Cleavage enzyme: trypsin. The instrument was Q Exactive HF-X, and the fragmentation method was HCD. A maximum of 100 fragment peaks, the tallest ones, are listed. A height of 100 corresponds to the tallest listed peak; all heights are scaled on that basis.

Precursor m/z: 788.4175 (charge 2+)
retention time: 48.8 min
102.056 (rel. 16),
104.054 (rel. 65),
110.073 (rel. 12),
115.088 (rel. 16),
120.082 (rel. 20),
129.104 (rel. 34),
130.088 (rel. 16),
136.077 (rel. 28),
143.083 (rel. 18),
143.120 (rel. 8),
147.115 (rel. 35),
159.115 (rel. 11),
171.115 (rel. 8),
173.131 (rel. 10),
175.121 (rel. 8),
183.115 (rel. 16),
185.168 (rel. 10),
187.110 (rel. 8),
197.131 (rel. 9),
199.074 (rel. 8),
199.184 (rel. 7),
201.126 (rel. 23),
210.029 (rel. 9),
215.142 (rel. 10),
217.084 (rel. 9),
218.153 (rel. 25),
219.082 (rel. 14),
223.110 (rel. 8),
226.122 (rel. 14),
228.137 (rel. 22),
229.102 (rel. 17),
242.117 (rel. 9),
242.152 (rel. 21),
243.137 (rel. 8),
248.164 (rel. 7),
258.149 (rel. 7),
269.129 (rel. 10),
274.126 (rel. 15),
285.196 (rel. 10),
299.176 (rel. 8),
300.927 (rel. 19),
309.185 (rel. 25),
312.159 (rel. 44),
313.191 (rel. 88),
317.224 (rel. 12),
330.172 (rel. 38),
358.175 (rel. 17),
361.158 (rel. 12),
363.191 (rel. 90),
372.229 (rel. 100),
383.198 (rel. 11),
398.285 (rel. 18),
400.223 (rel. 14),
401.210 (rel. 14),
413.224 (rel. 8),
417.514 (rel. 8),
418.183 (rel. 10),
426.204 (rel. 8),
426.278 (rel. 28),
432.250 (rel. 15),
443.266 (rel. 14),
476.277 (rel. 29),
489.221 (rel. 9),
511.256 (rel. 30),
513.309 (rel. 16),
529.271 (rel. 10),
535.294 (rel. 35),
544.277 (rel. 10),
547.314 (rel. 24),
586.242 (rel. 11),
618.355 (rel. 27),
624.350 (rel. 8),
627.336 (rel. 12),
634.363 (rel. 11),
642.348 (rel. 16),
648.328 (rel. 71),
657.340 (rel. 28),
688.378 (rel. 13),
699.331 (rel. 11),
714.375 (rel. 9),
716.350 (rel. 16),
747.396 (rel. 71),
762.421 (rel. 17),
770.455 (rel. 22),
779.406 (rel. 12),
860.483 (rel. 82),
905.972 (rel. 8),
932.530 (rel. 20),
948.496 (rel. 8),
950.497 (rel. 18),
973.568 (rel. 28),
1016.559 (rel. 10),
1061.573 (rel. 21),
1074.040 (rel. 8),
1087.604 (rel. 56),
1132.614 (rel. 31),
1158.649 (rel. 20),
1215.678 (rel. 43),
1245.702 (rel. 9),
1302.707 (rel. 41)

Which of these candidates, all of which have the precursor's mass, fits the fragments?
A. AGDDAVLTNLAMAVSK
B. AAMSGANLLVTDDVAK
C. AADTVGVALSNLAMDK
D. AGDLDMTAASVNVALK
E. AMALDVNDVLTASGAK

Option B: AAMSGANLLVTDDVAK. Per candidate, the matched b and y ions number 2 for A, 18 for B, 3 for C, 2 for D and 4 for E.

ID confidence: confident
Annotation:
104.05	imm(M)
115.09	a2
129.10	y1-H2O
130.09	y1-NH3
143.08	b2
147.12	y1
201.13	y2-NH3
218.15	y2
274.13	b3
299.18	internal ANL
317.22	y3
361.16	b4
418.18	b5
432.25	y4
489.22	b6
529.27	y5-H2O
586.24	b7-NH3
648.33	y6
716.35	b8
747.40	y7
779.41	p-H2O²⁺
860.48	y8
973.57	y9
1087.60	y10
1158.65	y11
1215.68	y12
1302.71	y13